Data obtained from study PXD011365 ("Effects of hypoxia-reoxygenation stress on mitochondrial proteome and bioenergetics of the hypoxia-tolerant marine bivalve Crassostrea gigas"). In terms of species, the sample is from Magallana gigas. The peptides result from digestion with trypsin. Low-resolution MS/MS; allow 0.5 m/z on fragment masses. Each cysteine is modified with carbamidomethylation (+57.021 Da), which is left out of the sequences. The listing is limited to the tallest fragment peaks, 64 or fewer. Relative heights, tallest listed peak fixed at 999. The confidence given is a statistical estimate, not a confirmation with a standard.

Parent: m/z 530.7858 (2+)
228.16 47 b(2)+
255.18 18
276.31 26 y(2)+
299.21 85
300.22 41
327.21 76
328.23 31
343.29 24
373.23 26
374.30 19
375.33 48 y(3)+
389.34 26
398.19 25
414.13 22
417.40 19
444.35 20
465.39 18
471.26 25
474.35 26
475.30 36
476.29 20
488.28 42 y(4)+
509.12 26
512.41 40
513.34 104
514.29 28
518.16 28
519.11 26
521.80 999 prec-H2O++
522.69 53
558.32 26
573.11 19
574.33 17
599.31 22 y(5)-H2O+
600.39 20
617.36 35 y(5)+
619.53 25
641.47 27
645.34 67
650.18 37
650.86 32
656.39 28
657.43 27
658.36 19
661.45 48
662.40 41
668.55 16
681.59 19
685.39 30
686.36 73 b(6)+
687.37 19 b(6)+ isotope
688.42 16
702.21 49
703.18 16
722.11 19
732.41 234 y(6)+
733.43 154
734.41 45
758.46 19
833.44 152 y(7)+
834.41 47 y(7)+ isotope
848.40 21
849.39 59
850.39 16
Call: LNTDEIVTR (99%)
Modified residues: none
Theoretical neutral mass: 1059.5560 Da
Precursor mass error: +1.0 ppm
Matched intensity: 50%
Source protein: 26S protease regulatory subunit 6A (CGI_10026274, K1PJ85)
Precursor neutral mass: 1059.557 Da
Residues the ladder does not order: L1-N2, T8-R9